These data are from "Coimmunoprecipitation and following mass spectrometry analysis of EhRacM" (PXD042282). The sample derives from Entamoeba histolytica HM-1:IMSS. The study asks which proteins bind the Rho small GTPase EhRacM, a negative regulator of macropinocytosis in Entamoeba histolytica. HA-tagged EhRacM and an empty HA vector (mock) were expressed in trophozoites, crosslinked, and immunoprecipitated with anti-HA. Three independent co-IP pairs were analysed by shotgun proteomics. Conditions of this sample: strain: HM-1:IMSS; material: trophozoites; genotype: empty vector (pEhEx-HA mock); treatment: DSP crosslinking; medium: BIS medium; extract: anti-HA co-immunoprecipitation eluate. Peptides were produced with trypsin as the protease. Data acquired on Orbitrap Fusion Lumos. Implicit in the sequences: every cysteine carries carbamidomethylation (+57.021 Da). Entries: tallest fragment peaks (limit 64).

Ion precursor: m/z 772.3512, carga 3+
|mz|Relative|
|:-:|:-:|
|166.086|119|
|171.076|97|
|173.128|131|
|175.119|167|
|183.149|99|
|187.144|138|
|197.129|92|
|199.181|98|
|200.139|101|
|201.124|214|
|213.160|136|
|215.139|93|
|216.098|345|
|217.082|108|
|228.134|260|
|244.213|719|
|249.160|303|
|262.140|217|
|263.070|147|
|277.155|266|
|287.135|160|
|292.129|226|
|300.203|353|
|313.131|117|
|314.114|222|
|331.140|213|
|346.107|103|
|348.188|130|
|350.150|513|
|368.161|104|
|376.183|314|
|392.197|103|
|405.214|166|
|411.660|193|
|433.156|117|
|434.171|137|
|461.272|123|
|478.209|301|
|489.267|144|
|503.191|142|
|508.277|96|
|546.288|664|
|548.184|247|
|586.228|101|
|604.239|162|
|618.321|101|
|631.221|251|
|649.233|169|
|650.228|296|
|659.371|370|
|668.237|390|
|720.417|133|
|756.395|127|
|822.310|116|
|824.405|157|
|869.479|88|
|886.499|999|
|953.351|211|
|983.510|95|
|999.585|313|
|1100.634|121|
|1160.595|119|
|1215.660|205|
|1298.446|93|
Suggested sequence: SGAAMSM[Dioxidation]PGMM[Oxidation]DTILNLGLNDK
Probability: 50%
Alternative assignments: SGAAM[Dioxidation]SMPGMM[Oxidation]DTILNLGLNDK (prob. 35%)
The fragments leave the site open.
Observed mass: 2314.032 Da
Ion assignments for the leading candidate:
216.098  b3
262.140  y2
287.135  b4
376.183  y3
433.156  int. PGMM[Oxidation]
489.267  y4
546.288  y5
548.184  int. PGMM[Oxidation]D
649.233  int. PGMM[Oxidation]DT
650.228  b7-H2O
659.371  y6
668.237  b7
756.395  y7-NH3
822.310  b9
824.405  y15²⁺
869.479  y8-NH3
886.499  y8
953.351  b10
999.585  y9
1100.634  y10
1215.660  y11
1298.446  b13-H2O